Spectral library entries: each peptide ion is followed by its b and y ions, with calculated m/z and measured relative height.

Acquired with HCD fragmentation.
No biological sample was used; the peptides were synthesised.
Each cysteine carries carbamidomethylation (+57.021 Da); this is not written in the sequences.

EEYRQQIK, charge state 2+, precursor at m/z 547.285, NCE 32
147.113	80	y1
259.092	14	b2
260.197	32	y2
388.255	4	y3
417.691	16	b6(2+)
418.243	52	y6(2+)
482.764	19	y7(2+)
578.257	10	b4
672.415	8	y5
706.315	18	b5
834.374	100	b6
947.458	55	b7

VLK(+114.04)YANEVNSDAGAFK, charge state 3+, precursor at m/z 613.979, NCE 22
147.113	3	y1
213.160	14	b2
294.181	5	y2
405.193	7	y8(2+)
422.240	4	y4
454.727	4	y9(2+)
455.298	5	b3
466.745	19	b7(2+)
493.277	8	y5
516.280	6	b8(2+)
573.301	4	b9(2+)
608.304	27	y6
689.398	4	b5
693.320	4	y13(2+)
695.336	20	y7
803.441	5	b6
809.379	100	y8
814.389	48	y14(2+)
870.931	10	y15(2+)
908.447	15	y9
932.484	35	b7
1031.552	7	b8
1037.490	4	y10

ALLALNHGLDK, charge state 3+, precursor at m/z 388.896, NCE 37
147.113	43	y1
185.128	100	b2
262.140	42	y2
285.156	10	y5(2+)
298.213	6	b3
342.177	10	y6(2+)
375.224	11	y3
398.719	9	y7(2+)
432.245	70	y4
434.238	13	y8(2+)
490.780	2	y9(2+)
569.304	52	y5
683.347	39	y6
796.431	20	y7
867.468	16	y8

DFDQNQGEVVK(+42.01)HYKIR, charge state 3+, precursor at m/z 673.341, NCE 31
175.119	21	y1
263.103	40	b2
288.203	4	y2
358.714	5	y5(2+)
378.130	20	b3
416.298	14	y3
443.767	10	y6(2+)
493.301	17	y7(2+)
542.835	23	y8(2+)
579.361	28	y4
607.356	14	y9(2+)
620.231	3	b5
635.867	90	y10(2+)
699.896	25	y11(2+)
716.420	41	y5
756.918	82	y12(2+)
820.947	27	y13(2+)
878.460	100	y14(2+)
886.526	39	y6
985.594	25	y7
1084.663	17	y8
1213.705	5	y9
1270.727	21	y10

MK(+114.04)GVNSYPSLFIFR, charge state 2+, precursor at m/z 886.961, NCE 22
175.119	7	y1
322.187	11	y2
374.186	42	b2
431.207	8	b3
435.271	8	y3
530.276	34	b4
582.340	14	y4
644.318	15	b5
731.350	11	b6
782.456	5	y6
821.441	22	y13(2+)
879.509	100	y7
894.414	60	b7
1042.572	21	y8
1129.604	28	y9
1191.583	8	b10
1243.647	46	y10
1338.651	7	b11
1342.715	6	y11
1399.737	71	y12
1451.735	8	b12

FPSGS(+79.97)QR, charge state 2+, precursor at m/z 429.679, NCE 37
175.119	100	y1
245.128	25	b2
303.178	45	y2
356.145	27	y6(2+)
614.229	24	y5

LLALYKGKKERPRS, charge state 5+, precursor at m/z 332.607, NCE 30
227.175	5	b2
258.156	3	y4(2+)
298.213	2	b3
319.858	2	y8(3+)
322.677	3	y5(2+)
359.204	5	y3
362.556	9	y9(3+)
386.725	7	y6(2+)
416.911	33	y10(3+)
450.772	6	y7(2+)
454.605	19	y11(3+)
478.284	32	y12(3+)
479.283	100	y8(2+)
515.305	4	y4
543.331	90	y9(2+)
624.862	92	y10(2+)
681.404	6	y11(2+)
772.442	2	y6

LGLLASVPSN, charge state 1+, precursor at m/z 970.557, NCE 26
220.093	4	y2
284.197	25	b3
317.146	100	y3
397.281	14	b4
416.214	21	y4
468.318	30	b5
503.246	5	y5
555.350	25	b6
574.283	5	y6
654.419	52	b7
687.367	2	y7
838.503	1	b9

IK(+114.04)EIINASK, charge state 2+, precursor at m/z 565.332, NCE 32
147.113	16	y1
234.145	27	y2
305.182	17	y3
356.229	16	b2
413.245	4	b6(2+)
419.225	35	y4
448.764	1	b7(2+)
485.272	24	b3
508.790	53	y8(2+)
532.309	31	y5
598.356	15	b4
645.393	32	y6
711.440	8	b5
774.436	100	y7
825.483	4	b6
896.520	4	b7
983.552	2	b8
1016.573	26	y8